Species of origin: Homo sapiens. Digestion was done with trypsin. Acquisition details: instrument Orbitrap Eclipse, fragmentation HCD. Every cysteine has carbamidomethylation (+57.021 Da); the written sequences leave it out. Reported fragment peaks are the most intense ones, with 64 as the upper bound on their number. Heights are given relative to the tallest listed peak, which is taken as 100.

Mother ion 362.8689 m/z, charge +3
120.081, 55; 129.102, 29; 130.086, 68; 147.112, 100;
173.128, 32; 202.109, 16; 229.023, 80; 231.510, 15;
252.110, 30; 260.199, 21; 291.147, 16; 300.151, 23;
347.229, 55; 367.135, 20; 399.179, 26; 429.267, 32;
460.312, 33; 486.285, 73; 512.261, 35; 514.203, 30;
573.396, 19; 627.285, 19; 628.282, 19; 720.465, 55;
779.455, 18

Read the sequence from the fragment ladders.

Precursor (3+) at m/z 362.8689: neutral mass 1085.585 Da.

y ladder, read from the C-terminal end, beginning with water plus a proton (19.018):
y1 147.112: +128.094 = K
y2 260.199: +113.087 = L/I
y3 347.229: +87.030 = S
y4 460.312: +113.083 = L/I
y5 573.396: +113.084 = L/I
y6 720.465: +147.069 = F
MH+ minus the last y ion: 366.13 = an unread stretch

b-ion series, N-terminus onward, starting at 1.007 (a proton):
b ion 367.135: +366.128 = an unread stretch
b ion 514.203: +147.068 = F
b ion 627.285: +113.082 = L/I

Combined: (366.128 Da)FLLSLK. These steps give only the mass of each gap. L stands for leucine or isoleucine, which have the same mass.

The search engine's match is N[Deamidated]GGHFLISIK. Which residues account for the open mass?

366.128 Da is N[Deamidated]GGH, whose residues add up to 366.129.
Total: 1085.587 Da calculated, 1085.585 Da from the precursor.

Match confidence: 0.99
Fragment matches: y1 at 147.112; y2 at 260.199; y3 at 347.229; y4 at 460.312; y5 at 573.396; y6 at 720.465; y7^2 at 429.267; y9^2 at 486.285; b4 at 367.135; b5 at 514.203; b6 at 627.285; y1-H2O at 129.102; y1-NH3 at 130.086; internal GGH at 252.110; internal GGHF at 399.179; F immonium at 120.081